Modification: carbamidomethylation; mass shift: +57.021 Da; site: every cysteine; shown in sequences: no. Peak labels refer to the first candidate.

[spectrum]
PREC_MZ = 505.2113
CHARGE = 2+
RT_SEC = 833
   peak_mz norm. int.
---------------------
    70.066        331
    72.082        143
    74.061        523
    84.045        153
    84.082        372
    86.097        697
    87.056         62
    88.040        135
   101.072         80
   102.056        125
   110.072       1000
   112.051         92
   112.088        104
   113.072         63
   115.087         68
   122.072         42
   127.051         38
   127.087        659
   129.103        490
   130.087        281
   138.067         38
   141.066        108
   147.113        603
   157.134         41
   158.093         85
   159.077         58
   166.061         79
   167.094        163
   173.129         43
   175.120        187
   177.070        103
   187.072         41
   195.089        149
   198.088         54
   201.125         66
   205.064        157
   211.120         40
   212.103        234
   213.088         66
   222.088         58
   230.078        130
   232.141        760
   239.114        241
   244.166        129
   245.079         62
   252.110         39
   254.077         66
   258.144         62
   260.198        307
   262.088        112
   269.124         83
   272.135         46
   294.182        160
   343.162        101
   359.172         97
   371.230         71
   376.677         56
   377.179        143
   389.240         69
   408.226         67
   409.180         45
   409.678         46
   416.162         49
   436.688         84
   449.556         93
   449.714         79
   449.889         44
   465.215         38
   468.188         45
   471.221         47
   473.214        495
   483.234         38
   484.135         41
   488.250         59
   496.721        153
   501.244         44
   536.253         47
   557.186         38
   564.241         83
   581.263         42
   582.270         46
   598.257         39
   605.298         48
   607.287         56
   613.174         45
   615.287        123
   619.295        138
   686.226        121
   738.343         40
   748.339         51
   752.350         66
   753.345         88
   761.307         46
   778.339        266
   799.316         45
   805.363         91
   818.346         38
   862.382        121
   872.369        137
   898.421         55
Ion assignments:
147.113,y1 +K
260.198,y2 +L
389.240,y3 +E
619.295,y5 +DD
748.339,y6 +E
805.363,y7 +G
862.382,y8 +G
205.064,b2 +M[+15.9949]G
262.088,b3 +G
129.103,y1-H2O
130.087,y1-NH3
371.230,y3-H2O
141.066,b2-CH4SO
198.088,b3-CH4SO
557.186,b6-CH4SO
686.226,b7-CH4SO
799.316,b8-CH4SO
177.070,a2
473.214,precursor-CH4SO(2+)
84.045,E-H2O immonium
84.082,K-NH3 immonium
86.097,L/I immonium
88.040,D immonium
102.056,E immonium
Call: M[+15.9949]GGEDDELK (secure)
PTMs: oxidation on M1; Elemental formula: C39H64N10O19S; Calculated mass: 1008.4070 Da; Intensity explained: 36%; Cleavages seen: 7 of 8; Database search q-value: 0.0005; Protein match: Nuclear inhibitor of protein phosphatase 1 (PPP1R8, Q12972); Location: 143-151; Precursor neutral mass: 1008.408 Da; Order not fixed by the main ion series: none

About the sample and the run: Sample from Homo sapiens. The sample: time: 1 h; method: label-free. The sample was digested using trypsin. The experiment used HCD for fragmentation.